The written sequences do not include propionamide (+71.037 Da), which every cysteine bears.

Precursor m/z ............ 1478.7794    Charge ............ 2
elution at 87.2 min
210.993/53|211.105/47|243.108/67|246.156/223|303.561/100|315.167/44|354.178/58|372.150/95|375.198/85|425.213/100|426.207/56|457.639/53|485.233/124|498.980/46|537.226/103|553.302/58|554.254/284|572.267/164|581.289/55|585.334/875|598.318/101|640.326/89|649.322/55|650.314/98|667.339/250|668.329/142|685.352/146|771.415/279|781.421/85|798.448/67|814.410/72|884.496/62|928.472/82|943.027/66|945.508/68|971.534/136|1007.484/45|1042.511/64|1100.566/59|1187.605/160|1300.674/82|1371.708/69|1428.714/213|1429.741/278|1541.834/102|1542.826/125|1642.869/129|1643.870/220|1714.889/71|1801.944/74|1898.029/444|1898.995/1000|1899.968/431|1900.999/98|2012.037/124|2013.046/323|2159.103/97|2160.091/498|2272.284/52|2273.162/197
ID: SINGAEIIFNPSATIGALSESLWPIEAR [0.99]
Formula: C133H210N34O42
Calculated mass: 2955.5342 Da
Matched intensity: 53%
Bonds covered: 18 of 27
Species: Bos taurus
Measured neutral mass: 2955.544 Da
Residues whose order the peaks leave open: S1-N3, G4-E6, P11-A13, I15-G16, P24-I25, A27-R28
Fragment matches: 246.16 = y2 | 375.20 = y3 | 585.33 = y5 | 771.42 = y6 | 884.50 = y7 | 971.53 = y8 | 1100.57 = y9 | 1187.61 = y10 | 1300.67 = y11 | 1371.71 = y12 | 1541.83 = y14 | 1642.87 = y15 | 1898.03 = y18 | 2012.04 = y19 | 2159.10 = y20 | 315.17 = b3 | 572.27 = b6 | 685.35 = b7 | 798.45 = b8 | 945.51 = b9 | 354.18 = b4-H2O | 425.21 = b5-H2O | 554.25 = b6-H2O | 667.34 = b7-H2O | 668.33 = b7-NH3 | 781.42 = b8-NH3 | 928.47 = b9-NH3 | 1042.51 = b10-NH3 | 243.11 = internal NGA | 372.15 = internal NGAE | 1542.83 = y14 iso1 | 1643.87 = y15 iso1

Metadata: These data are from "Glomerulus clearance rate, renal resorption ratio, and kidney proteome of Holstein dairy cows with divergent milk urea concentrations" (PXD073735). The sample material stems from Bos taurus. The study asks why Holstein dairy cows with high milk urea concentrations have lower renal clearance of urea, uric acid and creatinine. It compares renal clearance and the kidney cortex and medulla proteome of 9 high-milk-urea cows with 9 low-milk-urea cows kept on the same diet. Sample details: strain: German Holstein; material: kidney cortex and medulla; medium: total mixed ration, 15% crude protein. Digestion protease: trypsin. The peptides were measured on Q Exactive HF.